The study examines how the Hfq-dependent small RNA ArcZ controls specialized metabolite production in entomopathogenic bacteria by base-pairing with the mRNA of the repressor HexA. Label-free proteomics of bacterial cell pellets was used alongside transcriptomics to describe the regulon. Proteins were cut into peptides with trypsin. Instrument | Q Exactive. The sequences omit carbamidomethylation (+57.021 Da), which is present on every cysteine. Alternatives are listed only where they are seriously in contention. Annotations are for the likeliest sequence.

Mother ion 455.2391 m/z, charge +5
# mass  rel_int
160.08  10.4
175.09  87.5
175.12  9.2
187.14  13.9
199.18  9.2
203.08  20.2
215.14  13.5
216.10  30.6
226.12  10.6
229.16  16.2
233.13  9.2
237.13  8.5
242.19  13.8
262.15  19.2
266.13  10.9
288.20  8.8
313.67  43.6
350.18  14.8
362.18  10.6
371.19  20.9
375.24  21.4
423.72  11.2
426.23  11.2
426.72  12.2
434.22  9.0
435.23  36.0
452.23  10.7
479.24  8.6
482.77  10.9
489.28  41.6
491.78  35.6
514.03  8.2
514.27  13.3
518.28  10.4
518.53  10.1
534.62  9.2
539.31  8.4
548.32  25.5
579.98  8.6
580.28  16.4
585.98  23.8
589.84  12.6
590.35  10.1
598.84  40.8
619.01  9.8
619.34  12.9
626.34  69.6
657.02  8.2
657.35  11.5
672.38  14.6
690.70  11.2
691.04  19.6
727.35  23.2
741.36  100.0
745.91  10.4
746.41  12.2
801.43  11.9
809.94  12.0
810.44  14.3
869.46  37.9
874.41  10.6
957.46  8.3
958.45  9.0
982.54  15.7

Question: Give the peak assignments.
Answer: 175.12 y1 +R; 262.15 y2 +S; 375.24 y3 +L; 489.28 y4 +N; 626.34 y5 +H; 313.67 y5^2; 741.36 y6 +N[Deamidated]; 371.19 y6^2; 869.46 y7 +K; 435.23 y7^2; 982.54 y8 +L; 491.78 y8^2; 548.32 y9^2 +L; 598.84 y10^2 +T; 672.38 y11^2 +F; 745.91 y12^2 +F; 809.94 y13^2 +Q; 585.98 y14^3 +H; 619.01 y15^3 +V; 657.02 y16^3 +N; 690.70 y17^3 +T; 203.08 b2 +AM; 362.18 y6-H2O^2; 426.23 y7-H2O^2; 426.72 y7-NH3^2; 482.77 y8-H2O^2; 539.31 y9-H2O^2; 589.84 y10-H2O^2; 801.43 y13-NH3^2; 175.09 a2; 187.14 TL-CO internal; 215.14 TL internal; 216.10 TN internal; 237.13 VH internal; 242.19 LK internal; 266.13 HQ internal; 452.23 TNVH internal; 479.24 NVHQ internal; 590.35 y10-H2O^2 13C; 619.34 y15^3 13C; 657.35 y16^3 13C; 691.04 y17^3 13C; 746.41 y12^2 13C; 810.44 y13^2 13C

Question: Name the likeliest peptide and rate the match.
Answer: AMTNVHQFFTLLKN[Deamidated]HNLSR (firm)

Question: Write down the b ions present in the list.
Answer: b2.